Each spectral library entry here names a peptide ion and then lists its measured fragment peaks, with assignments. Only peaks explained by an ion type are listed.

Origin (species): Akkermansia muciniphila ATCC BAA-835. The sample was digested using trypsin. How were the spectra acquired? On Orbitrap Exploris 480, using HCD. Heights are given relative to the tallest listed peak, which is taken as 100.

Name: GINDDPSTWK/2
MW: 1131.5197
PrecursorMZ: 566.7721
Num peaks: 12
129.102 100 y1-18
143.118 59 a2
147.113 5 y1
171.113 12 b2
333.192 7 y2
345.104 3 NDD internal
434.240 5 y3
618.324 46 y5
733.349 9 y6
848.379 11 y7
945.399 7 y8-17
962.420 32 y8
Confidence in the match: high, 90%

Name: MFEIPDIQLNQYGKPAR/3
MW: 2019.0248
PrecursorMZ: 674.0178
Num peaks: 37
102.055 4 E immonium
104.053 16 M immonium
120.081 12 F immonium
141.102 11 PA-28 internal
169.097 13 PA internal
175.119 7 y1
213.087 22 PD internal
242.150 4 IQ internal
249.125 3 FE-28 internal
251.121 66 a2
277.118 15 FE internal
279.116 43 b2
326.172 12 IPD internal
343.208 31 y3
408.159 63 b3
454.229 17 PDIQ internal
528.325 14 y5
567.314 7 PDIQL internal
579.310 4 y10-17^2
587.819 5 y10^2
644.363 13 y11^2
681.356 3 PDIQLN internal
691.389 13 y6
701.875 8 y12^2
741.889 12 y13-17^2
750.403 100 y13^2
806.944 12 y14^2
819.444 10 y7
916.463 5 y8-17
933.491 27 y8
1029.538 4 y9-17
1046.574 25 y9
1157.600 7 y10-17
1174.634 14 y10
1287.726 4 y11
1402.754 4 y12
1499.807 6 y13
Confidence in the match: very high, 99%

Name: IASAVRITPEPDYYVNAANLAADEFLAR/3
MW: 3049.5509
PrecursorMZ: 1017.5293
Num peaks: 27
102.055 22 E immonium
120.081 45 F immonium
136.076 68 Y immonium
157.134 19 a2
175.120 22 y1
215.140 17 IT internal
227.103 24 PE internal
376.149 22 PDY internal
635.358 21 y5
707.374 28 b13^2
750.390 29 y6
788.911 17 b14^2
812.499 48 b8
821.417 50 y7
892.457 100 y8
930.980 19 b17^2
931.479 25 b17^2 isotope
1005.534 39 y9
1011.525 46 prec-18^3
1038.596 54 b10
1080.069 20 b20^2
1119.588 52 y10
1190.601 52 y11
1250.666 31 b12
1261.648 35 y12
1375.697 42 y13
1413.745 28 b13
Confidence in the match: very high, 99%

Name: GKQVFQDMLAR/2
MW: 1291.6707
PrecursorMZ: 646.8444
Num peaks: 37
101.071 8 Q immonium
120.081 6 F immonium
168.113 3 b2-18
169.097 4 b2-17
175.119 9 y1
186.124 35 b2
200.139 7 QV-28 internal
228.134 5 QV internal
246.156 6 y2
276.134 2 FQ internal
296.172 13 b3-18
297.153 4 b3-17
314.182 25 b3
359.240 4 y3
375.203 2 QVF internal
385.258 5 a4
395.243 2 b4-18
396.225 4 b4-17
413.252 15 b4
432.207 2 y7-17^2
440.722 2 y7^2
490.282 20 y4
532.325 3 a5
545.279 16 y9-18^2
560.320 4 b5
605.308 18 y5
637.839 2 prec-18^2
638.330 9 prec-17^2
716.343 4 y6-17
733.366 32 y6
803.406 2 b7
863.411 3 y7-17
880.435 100 y7
979.503 70 y8
1089.551 3 y9-18
1090.536 17 y9-17
1107.562 45 y9
Confidence in the match: very high, 99%